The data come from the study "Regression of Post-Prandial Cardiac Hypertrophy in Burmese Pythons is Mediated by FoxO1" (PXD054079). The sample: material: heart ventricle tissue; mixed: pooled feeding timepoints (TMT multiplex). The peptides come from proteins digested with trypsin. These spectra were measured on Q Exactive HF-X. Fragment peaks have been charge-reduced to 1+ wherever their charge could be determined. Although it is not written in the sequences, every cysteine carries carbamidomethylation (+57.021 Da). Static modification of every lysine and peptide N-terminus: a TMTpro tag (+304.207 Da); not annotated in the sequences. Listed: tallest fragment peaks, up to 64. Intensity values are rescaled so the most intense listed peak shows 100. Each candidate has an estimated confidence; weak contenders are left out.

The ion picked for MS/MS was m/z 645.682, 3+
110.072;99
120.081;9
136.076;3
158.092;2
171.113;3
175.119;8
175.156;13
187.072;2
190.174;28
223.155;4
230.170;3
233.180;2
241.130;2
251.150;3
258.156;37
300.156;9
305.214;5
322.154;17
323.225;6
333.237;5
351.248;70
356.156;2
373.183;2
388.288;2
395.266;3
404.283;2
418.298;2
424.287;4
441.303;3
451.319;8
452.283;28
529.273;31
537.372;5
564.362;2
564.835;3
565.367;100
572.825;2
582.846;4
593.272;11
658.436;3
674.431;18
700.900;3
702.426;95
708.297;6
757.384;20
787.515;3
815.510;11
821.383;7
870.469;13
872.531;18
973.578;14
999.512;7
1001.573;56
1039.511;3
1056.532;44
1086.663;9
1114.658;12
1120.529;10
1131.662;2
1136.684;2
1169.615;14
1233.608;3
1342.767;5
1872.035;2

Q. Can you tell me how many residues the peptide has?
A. 14 residues long.

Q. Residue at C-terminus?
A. R, that is, arginine.

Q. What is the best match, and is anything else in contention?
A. FLHIGEIIDGVDM[+15.9949]R
Posterior probability: 0.99
Next best: none

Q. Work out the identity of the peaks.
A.
m/z 175.12: y1 +R
m/z 322.15: y2 +M[+15.9949]
m/z 593.27: y5 +GVD
m/z 708.30: y6 +D
m/z 821.38: y7 +I
m/z 1120.53: y10 +GEI
m/z 1233.61: y11 +I
m/z 452.28: b1 +F
m/z 565.37: b2 +L
m/z 702.43: b3 +H
m/z 815.51: b4 +I
m/z 872.53: b5 +G
m/z 1001.57: b6 +E
m/z 1114.66: b7 +I
m/z 1342.77: b9 +ID
m/z 158.09: y1-17
m/z 258.16: y2-64
m/z 373.18: y3-64
m/z 529.27: y5-64
m/z 757.38: y7-64
m/z 870.47: y8-64
m/z 999.51: y9-64
m/z 1056.53: y10-64
m/z 1169.62: y11-64
m/z 424.29: a1
m/z 537.37: a2
m/z 674.43: a3
m/z 787.52: a4
m/z 973.58: a6
m/z 1086.66: a7
m/z 171.11: IG internal
m/z 187.07: GE internal
m/z 223.16: LH-28 internal
m/z 251.15: LH internal
m/z 300.16: IGE internal
m/z 110.07: H immonium
m/z 120.08: F immonium
m/z 305.21: tag ion

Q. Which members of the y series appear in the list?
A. y1, y2, y5, y6, y7, y10 and y11.